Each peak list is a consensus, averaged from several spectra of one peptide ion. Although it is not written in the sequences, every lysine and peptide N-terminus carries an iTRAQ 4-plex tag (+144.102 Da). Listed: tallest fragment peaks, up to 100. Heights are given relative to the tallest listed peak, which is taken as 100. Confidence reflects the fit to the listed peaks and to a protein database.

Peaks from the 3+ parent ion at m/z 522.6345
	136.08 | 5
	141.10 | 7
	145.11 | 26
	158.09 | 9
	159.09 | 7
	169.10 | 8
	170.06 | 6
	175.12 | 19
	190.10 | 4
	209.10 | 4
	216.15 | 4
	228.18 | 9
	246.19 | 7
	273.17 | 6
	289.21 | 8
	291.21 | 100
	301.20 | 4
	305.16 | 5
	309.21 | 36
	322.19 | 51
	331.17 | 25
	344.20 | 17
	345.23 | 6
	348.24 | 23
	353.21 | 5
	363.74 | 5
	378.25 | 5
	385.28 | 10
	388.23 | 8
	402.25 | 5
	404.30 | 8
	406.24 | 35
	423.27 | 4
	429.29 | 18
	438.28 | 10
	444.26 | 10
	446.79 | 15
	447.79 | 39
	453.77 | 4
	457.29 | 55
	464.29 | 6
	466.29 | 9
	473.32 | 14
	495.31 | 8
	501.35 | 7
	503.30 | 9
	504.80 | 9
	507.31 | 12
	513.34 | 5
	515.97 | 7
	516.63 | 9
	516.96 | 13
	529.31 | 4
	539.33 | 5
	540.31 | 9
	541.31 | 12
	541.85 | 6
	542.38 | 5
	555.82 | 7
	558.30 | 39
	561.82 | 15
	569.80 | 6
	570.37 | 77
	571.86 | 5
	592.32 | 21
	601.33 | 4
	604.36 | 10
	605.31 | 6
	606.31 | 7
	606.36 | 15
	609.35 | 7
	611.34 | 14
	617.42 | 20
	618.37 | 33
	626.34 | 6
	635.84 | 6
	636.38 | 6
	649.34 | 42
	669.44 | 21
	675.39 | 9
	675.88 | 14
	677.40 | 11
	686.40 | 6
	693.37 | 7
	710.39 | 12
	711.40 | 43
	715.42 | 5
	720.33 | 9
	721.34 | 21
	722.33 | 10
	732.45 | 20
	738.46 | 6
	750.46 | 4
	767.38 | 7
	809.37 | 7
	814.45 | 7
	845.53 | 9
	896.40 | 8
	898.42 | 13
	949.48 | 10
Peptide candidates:
1. ADINYLDKIGR (confidence 99%)
PTMs: only the fixed ones | Monoisotopic mass: 1564.8817 Da
Fragment ions:
136.08	immonium Y
145.11	tag ion
158.09	y1-NH3
175.12	y1
216.15	b1
309.21	y4++
331.17	b2
345.23	y3
423.27	y6++
444.26	b3
504.80	y7++
516.63	precursor-H2O+++
516.96	precursor-NH3+++
558.30	b4
561.82	y8++
611.34	b8++
617.42	y4
618.37	y9++
675.88	y10++
715.42	y5-NH3
732.45	y5
845.53	y6
949.48	b7

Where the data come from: Sample from Plasmodium falciparum. Frag. method: HCD.